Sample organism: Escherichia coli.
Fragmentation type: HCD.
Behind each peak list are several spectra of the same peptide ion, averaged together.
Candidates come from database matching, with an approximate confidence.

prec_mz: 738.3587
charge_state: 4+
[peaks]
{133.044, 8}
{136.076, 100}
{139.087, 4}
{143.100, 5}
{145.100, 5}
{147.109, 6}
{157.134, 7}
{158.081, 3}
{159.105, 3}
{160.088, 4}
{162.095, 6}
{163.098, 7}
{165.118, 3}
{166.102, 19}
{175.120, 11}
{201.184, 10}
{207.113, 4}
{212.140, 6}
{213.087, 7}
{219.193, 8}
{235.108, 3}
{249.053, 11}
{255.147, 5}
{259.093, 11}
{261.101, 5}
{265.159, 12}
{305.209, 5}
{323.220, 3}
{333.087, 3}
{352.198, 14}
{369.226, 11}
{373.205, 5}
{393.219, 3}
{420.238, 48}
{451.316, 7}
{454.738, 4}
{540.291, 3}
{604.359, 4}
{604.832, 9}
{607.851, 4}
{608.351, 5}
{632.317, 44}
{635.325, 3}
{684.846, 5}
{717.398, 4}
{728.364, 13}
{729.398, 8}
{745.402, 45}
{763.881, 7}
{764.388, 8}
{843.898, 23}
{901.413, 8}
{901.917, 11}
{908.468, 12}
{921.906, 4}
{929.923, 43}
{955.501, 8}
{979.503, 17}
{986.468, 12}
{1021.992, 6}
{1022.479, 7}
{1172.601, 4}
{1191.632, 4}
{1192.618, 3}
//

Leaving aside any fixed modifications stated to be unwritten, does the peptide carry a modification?
Yes, specifically an iTRAQ 8-plex tag on the N-terminus, carbamidomethylation on C10 and carbamidomethylation on C13.

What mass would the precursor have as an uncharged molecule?
2949.406 Da, where the mass equals 4 times (m/z − 1.00728).

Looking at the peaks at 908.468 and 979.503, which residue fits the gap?
It works out to 71.035, which fits alanine (A) (residue mass 71.037).

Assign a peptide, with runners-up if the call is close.
1. (itraq8)-DPDIYAIGDC(cam)ASC(cam)PRPEGGFVPPR | 0.99

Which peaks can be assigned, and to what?
mz,ion
136.076,imm(Y)
420.238,b1
745.402,b4
632.317,b3
929.923,y17 2+
843.898,y15 2+
979.503,b6
352.198,y3-NH3
728.364,y13 2+
986.468,y18 2+
908.468,b5
369.226,y3
901.917,y16 2+ 13C
175.120,y1
604.832,y11 2+
764.388,y14 2+ 13C
729.398,y7
901.413,y16 2+
955.501,y9
133.044,imm(C(cam))
763.881,y14 2+
213.087,int(PD)
1022.479,y19 2+ 13C
1021.992,y19 2+
305.209,cleaved tag
255.147,y2-NH3
684.846,y12 2+
207.113,int(YA-CO)
1191.632,y11-NH3
235.108,int(YA)
1192.618,y11-NH3 13C
333.087,int(GDC(cam))

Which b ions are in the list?
b1, b3, b4, b5 and b6.

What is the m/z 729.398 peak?
It is y7 at m/z 729.398: the last 7 residues (GGFVPPR), charge 1+.

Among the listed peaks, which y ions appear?
y1, y3, y7, y9, y11, y12, y13, y14, y15, y16, y17, y18 and y19.

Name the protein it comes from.
Type II NADH:quinone oxidoreductase (ndh, P00393), residues 307 to 330.